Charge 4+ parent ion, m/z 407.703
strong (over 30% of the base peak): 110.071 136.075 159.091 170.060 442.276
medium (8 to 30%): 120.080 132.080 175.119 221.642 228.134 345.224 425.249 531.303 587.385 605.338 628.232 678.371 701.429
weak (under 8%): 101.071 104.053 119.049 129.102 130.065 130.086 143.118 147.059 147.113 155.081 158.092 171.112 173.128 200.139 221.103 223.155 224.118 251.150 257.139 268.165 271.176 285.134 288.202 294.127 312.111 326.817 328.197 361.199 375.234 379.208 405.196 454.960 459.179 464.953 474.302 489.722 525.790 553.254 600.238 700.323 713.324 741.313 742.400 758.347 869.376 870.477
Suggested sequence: WFC[+71.0371]HIQHYPGIR
Chance of being right: 70%
Runners-up: none
Observed mass: 1626.783 Da
Marked peaks: 175.119 (y1); 288.202 (y2); 345.224 (y3); 442.276 (y4); 221.642 (y4²⁺); 605.338 (y5); 742.400 (y6); 758.347 (b5); 158.092 (y1-NH3); 271.176 (y2-NH3); 328.197 (y3-NH3); 425.249 (y4-NH3); 869.376 (b6-NH3); 143.118 (int. GI-CO); 155.081 (int. PG); 171.112 (int. GI); 223.155 (int. HI-CO); 251.150 (int. HI); 268.165 (int. PGI); 312.111 (int. C[+71.0371]H); 379.208 (int. HIQ); 459.179 (int. FC[+71.0371]H); 553.254 (int. C[+71.0371]HIQ); 101.071 (immonium Q); 110.071 (immonium H); 120.080 (immonium F); 136.075 (immonium Y); 159.091 (immonium W)

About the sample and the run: The material is from Homo sapiens. The proteins had been digested by trypsin. Peptides were fragmented with HCD and the spectra were recorded on LTQ Orbitrap Velos.